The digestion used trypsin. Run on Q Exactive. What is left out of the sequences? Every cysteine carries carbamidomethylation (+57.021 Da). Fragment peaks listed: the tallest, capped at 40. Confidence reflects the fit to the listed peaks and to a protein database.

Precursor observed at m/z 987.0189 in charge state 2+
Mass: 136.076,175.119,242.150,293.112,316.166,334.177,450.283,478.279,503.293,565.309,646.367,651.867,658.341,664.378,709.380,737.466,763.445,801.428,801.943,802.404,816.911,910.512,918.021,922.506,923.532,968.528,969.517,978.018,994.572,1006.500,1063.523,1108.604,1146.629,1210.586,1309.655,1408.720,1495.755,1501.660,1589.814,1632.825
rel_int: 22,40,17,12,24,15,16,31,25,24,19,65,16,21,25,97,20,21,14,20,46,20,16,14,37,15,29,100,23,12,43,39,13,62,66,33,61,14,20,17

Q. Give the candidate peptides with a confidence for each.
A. IGAVHSVVFGGFSPDSLAGR
Match confidence: 99%

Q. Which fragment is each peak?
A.
m/z 175.119: y1+
m/z 503.293: y5+
m/z 802.404: y8+
m/z 1006.500: y10+
m/z 1063.523: y11+
m/z 1210.586: y12+
m/z 1309.655: y13+
m/z 1408.720: y14+
m/z 1495.755: y15+
m/z 1632.825: y16+
m/z 816.911: y16++
m/z 242.150: b3+
m/z 478.279: b5+
m/z 565.309: b6+
m/z 664.378: b7+
m/z 763.445: b8+
m/z 910.512: b9+
m/z 646.367: b7-H2O+
m/z 450.283: a5+
m/z 978.018: prec-H2O++